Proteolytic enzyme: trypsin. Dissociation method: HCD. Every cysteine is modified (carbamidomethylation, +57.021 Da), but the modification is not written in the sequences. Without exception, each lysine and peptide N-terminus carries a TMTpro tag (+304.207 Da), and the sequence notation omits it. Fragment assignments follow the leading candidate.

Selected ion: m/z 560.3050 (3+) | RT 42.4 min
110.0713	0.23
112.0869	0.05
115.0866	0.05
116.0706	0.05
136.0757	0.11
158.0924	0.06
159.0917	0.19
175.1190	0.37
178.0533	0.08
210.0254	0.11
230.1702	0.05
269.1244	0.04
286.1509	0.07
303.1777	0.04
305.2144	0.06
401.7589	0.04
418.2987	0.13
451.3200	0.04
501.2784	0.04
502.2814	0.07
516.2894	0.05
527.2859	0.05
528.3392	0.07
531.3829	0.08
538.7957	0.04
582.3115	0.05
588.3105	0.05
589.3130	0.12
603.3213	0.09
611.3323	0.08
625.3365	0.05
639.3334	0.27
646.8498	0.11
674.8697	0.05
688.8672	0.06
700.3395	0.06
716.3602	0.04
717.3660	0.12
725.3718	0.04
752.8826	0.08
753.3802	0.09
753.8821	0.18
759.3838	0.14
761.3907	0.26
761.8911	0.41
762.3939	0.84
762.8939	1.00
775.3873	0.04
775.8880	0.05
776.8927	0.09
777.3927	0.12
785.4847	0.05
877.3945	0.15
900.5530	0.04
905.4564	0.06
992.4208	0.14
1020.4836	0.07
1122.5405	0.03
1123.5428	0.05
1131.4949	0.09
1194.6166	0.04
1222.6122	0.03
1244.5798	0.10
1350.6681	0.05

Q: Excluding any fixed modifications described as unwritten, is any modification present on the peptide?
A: No.

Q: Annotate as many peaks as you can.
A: 175.12: y1, 303.18: y2, 516.29: y4, 603.32: y5, 717.37: y6, 877.39: y7, 992.42: y8, 418.30: b1, 531.38: b2, 401.76: b4++, 538.80: b6++, 582.31: b7++, 639.33: b8++, 688.87: b9++, 158.09: y1-NH3, 286.15: y2-NH3, 700.34: y6-NH3, 1131.49: y9-NH3, 1244.58: y10-NH3, 785.48: b4-NH3, 112.09: Imm-R-NH3, 305.21: cleaved tag

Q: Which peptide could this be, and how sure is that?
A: LIRDCNSNVQR
How sure: high, 99%

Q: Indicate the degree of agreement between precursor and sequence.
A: We calculate m/z 560.3041, so the error is +1.6 ppm.

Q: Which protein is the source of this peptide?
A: Rho guanine nucleotide exchange factor 5 (Arhgef5, E9Q7D5, Mus musculus), residues 1335 to 1345.